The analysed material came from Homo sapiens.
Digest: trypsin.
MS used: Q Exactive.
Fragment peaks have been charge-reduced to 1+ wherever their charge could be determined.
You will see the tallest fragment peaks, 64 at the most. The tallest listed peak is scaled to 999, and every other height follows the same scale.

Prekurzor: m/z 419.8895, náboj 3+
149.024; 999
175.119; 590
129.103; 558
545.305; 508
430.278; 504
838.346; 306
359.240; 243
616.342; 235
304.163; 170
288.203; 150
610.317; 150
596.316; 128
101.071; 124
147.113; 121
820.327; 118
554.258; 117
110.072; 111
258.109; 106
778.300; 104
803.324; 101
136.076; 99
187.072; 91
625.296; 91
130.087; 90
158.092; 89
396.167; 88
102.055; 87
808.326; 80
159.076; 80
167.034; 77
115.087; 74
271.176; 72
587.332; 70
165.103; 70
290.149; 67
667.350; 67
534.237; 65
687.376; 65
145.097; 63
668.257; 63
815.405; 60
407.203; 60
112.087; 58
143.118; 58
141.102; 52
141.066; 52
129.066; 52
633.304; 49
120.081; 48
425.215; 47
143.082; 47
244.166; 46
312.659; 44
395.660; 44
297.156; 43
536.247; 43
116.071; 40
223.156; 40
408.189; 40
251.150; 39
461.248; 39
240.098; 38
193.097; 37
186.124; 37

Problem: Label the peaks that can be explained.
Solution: [(175.119, "y1"), (288.203, "y2"), (359.240, "y3"), (430.278, "y4"), (545.305, "y5"), (616.342, "y6"), (687.376, "y7"), (271.176, "y2-NH3"), (297.156, "b3-NH3"), (425.215, "b4-NH3"), (554.258, "b5-NH3"), (625.296, "b6-NH3"), (312.659, "b6-H2O²⁺"), (101.071, "a1"), (158.092, "a2"), (258.109, "internal-AAD"), (102.055, "Imm-E"), (112.087, "Imm-R-NH3")]

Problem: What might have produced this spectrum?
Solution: QGKQEAADAALR (confidence 0.99)

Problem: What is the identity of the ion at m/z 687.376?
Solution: m/z 687.376 is labelled y7, which refers to the last 7 residues (AADAALR), charge 1+.

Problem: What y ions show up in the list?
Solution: y1, y2, y3, y4, y5, y6 and y7.

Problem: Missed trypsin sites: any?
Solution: 1 missed, following K3.